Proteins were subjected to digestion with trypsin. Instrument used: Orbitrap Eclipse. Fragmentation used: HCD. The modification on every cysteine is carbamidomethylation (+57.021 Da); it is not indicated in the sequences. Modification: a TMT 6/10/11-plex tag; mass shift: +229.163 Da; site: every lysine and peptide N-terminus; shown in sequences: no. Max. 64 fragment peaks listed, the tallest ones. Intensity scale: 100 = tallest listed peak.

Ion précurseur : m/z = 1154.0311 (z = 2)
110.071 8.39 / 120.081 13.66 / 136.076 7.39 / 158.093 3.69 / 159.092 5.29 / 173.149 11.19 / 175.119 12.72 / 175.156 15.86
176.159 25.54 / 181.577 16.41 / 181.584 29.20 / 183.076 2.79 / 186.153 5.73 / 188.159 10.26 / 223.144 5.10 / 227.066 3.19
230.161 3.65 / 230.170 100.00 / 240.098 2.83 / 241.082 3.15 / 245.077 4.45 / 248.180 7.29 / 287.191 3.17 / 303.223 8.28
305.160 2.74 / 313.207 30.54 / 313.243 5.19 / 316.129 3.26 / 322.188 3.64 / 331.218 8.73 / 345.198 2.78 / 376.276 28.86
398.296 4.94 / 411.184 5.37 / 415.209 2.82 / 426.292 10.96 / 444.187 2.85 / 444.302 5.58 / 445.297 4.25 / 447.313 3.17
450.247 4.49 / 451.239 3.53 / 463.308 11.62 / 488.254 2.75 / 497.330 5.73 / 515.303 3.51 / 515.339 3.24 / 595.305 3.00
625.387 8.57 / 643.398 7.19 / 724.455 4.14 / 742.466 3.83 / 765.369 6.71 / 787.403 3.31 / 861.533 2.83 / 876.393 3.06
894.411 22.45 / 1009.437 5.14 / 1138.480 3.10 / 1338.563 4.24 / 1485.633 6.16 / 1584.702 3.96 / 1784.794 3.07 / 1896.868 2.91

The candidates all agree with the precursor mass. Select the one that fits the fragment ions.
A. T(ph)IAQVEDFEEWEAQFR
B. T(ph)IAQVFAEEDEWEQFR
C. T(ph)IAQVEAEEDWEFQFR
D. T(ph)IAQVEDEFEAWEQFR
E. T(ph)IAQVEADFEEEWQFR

B fits best.

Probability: 99%
Ions assigned:
120.08  F immonium
158.09  y1-NH3
159.09  W immonium
175.12  y1
230.17  intact tag
305.16  y2-NH3
322.19  y2
411.18  b1
426.29  b2-H3PO4
444.19  int(WEQ)
450.25  y3
497.33  b3-H3PO4
595.31  b3
625.39  b4-H3PO4
724.46  b5-H3PO4
765.37  y5
876.39  y6-H2O
894.41  y6
1009.44  y7
1138.48  y8
1338.56  y10
1485.63  y11
1584.70  y12
1896.87  y15